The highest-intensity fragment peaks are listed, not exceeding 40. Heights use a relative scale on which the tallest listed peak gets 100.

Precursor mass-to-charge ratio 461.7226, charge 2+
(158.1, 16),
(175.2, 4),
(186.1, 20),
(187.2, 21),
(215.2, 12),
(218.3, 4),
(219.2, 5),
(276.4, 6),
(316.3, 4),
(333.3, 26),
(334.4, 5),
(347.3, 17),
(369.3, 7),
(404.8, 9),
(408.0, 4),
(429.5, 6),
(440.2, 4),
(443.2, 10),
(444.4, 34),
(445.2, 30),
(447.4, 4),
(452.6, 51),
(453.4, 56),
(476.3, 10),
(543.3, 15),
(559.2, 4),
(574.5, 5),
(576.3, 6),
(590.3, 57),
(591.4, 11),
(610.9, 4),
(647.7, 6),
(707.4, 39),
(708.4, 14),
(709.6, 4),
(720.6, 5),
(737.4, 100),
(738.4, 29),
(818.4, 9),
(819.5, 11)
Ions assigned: 175.2 [y1 +R], 276.4 [y2 +T], 347.3 [y3 +A], 476.3 [y4 +E], 590.3 [y5 +N], 737.4 [y6 +F], 369.3 [y6^2+], 404.8 [y7^2+ +A], 186.1 [b2 +NA], 333.3 [b3 +F], 447.4 [b4 +N], 576.3 [b5 +E], 559.2 [b5-17], 158.1 [a2 or y1-17], 452.6 [p-18^2+], 591.4 [y5 iso1], 738.4 [y6 iso1]
Call: NAFNEATR (firm, 99%)
Mods: none; Elemental formula: C38H59N13O14; Theoretical neutral mass: 921.4304 Da; Error: +0.2 ppm; Bond coverage: 7 of 7; Measured neutral mass: 921.431 Da; Residues whose order the peaks leave open: none

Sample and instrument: Species in the dataset: Bathymodiolus thermophilus and Bathymodiolus azoricus. The sample: material: gill tissue. The sample was digested using trypsin. Fragments were measured at unit resolution, so match them within 0.5 m/z.